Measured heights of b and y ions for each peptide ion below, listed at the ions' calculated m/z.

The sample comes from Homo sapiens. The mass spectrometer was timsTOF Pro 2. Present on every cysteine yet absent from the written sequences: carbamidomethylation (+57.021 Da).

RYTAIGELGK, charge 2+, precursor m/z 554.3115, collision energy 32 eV
791.405 / 1000 <b7>, 317.218 / 598 <y3>, 446.261 / 498 <y4>
492.257 / 464 <b4>, 605.341 / 454 <b5>, 961.510 / 450 <b9>
662.362 / 437 <b6>, 788.451 / 426 <y8>, 904.489 / 395 <b8>
421.219 / 375 <b3>, 503.282 / 333 <y5>, 951.515 / 278 <y9>
616.366 / 196 <y6>

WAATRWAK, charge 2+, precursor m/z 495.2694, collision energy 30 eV
732.415 / 1000 <y6>, 803.452 / 808 <y7>, 661.378 / 401 <y5>
258.124 / 210 <b2>, 843.426 / 197 <b7>, 772.389 / 173 <b6>
560.330 / 164 <y4>, 586.310 / 139 <b5>, 329.161 / 78 <b3>
430.208 / 55 <b4>

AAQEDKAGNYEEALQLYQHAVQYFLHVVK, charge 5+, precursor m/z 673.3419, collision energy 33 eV
443.207 / 1000 <b9^2>, 653.781 / 979 <b12^2>, 1165.556 / 838 <b21^2>
386.185 / 792 <b8^2>, 595.393 / 740 <y5>, 689.299 / 677 <b13^2>
734.907 / 651 <y12^2>, 1116.022 / 583 <b20^2>, 589.260 / 516 <b11^2>
515.210 / 510 <b5>, 670.877 / 500 <y11^2>, 937.010 / 500 <y15^2>
742.461 / 495 <y6>, 643.305 / 474 <b6>, 1132.651 / 469 <y9>
271.140 / 464 <b3>, 1033.583 / 464 <y8>, 993.552 / 448 <y16^2>
1029.070 / 438 <y17^2>, 872.980 / 432 <y14^2>, 1177.512 / 417 <b11>
517.295 / 401 <y8^2>, 1093.591 / 396 <y18^2>, 482.309 / 385 <y4>
771.363 / 385 <b8>, 905.524 / 370 <y7>, 1468.806 / 349 <y12>
885.406 / 339 <b9>, 1048.469 / 328 <b10>, 1340.747 / 312 <y11>
816.438 / 307 <y13^2>, 1203.688 / 276 <y10>, 1377.592 / 224 <b13>
1306.555 / 68 <b12>